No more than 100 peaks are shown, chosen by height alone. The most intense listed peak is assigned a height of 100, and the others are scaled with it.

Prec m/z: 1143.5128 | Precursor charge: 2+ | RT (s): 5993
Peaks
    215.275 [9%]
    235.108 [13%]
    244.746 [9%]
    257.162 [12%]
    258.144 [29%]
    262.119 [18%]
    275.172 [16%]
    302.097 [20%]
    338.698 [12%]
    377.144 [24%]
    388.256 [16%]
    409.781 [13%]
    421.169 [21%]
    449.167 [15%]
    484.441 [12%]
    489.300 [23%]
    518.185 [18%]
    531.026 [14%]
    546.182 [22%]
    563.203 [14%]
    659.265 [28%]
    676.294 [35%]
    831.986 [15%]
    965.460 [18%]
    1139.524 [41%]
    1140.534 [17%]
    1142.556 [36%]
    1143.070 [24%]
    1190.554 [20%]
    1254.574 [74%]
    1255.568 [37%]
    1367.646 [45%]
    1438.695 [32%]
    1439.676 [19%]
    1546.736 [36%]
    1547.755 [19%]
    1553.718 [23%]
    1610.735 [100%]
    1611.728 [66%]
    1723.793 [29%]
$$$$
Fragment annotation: 275.172 -> y2, 388.256 -> y3, 489.300 -> y4, 965.460 -> y8, 1139.524 -> y10, 1254.574 -> y11, 1367.646 -> y12, 1438.695 -> y13, 1553.718 -> y14, 1610.735 -> y15, 1723.793 -> y16, 302.097 -> b3, 449.167 -> b4, 563.203 -> b5, 676.294 -> b6, 257.162 -> y2-18, 258.144 -> y2-17, 1546.736 -> y15-64, 546.182 -> b5-17, 659.265 -> b6-17, 421.169 -> a4, 262.119 -> internal FN, 377.144 -> internal DFN, 1140.534 -> y10 iso1, 1255.568 -> y11 iso1, 1611.728 -> y15 iso1
Peptide: GEDFNLGDALDSSNSM[Oxidation]QTIQK (very high, 99%)
Formula: C93H148N26O39S
Calculated mass: 2285.0118 Da
Mass error: -0.3 ppm
Explained intensity: 78%
Backbone bonds with an ion: 13 of 20
Protein: Keratin, type I cytoskeletal 18 (KRT18, P05783)
Precursor neutral mass: 2285.011 Da
Cleavage: one end was not made by the enzyme
Stretches of unproven order: G1-D3, N14-Q17, Q20-K21

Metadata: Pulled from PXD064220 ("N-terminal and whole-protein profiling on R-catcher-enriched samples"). Species: Homo sapiens. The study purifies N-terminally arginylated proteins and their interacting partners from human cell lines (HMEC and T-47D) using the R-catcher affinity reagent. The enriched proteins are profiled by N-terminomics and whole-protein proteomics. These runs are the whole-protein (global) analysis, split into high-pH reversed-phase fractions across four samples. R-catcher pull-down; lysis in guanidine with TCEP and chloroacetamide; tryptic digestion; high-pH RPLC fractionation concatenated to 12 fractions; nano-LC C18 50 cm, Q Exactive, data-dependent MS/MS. The sample: material: cell line lysate, R-catcher-enriched proteins; treatment: R-catcher pull-down (N-terminal arginylation binder); extract: whole-protein tryptic digest, high-pH RPLC fractionated; fraction: high-pH fraction 12. The enzyme used for digestion was trypsin. Which instrument and fragmentation? Q Exactive and HCD.